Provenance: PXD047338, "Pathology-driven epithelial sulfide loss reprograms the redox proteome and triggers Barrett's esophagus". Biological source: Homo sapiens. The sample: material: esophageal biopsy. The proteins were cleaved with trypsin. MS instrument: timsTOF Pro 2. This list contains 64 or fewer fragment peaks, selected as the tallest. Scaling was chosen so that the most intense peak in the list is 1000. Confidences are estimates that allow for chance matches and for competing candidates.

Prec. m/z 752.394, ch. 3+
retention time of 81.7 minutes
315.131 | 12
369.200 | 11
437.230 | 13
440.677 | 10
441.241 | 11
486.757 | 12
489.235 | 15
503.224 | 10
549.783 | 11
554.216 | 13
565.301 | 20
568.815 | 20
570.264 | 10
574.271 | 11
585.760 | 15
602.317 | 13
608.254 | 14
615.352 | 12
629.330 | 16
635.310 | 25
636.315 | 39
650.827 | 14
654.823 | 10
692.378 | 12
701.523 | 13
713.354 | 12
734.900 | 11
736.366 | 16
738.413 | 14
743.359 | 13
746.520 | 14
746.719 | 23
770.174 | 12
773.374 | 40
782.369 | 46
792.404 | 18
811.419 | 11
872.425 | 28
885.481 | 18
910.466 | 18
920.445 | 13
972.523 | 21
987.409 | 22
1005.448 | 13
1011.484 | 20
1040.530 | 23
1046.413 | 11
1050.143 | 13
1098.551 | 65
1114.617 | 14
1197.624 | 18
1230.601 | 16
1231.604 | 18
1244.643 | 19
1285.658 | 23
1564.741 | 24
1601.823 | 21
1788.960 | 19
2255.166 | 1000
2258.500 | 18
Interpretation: SREDLTAVVSVSTKFPAYER, probable
Formula: C99H159N27O33
Calculated mass: 2254.1594 Da
Intensity explained: 64%
Bond coverage: 9 of 19
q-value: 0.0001
Source protein: Tight junction protein 2 (TJP2, Q9UDY2)
Residues: 702-721
Species: Homo sapiens
Neutral mass: 2254.160 Da
Fragment matches:
m/z 549.783: y9(2+)
m/z 635.310: y5
m/z 692.378: y12(2+)
m/z 746.719: precursor-NH3(3+)
m/z 773.374: b7
m/z 782.369: y6
m/z 910.466: y7
m/z 1040.530: b10-H2O
m/z 1098.551: y9
m/z 1197.624: y10
m/z 1244.643: b12
m/z 1788.960: b17
m/z 2255.166: precursor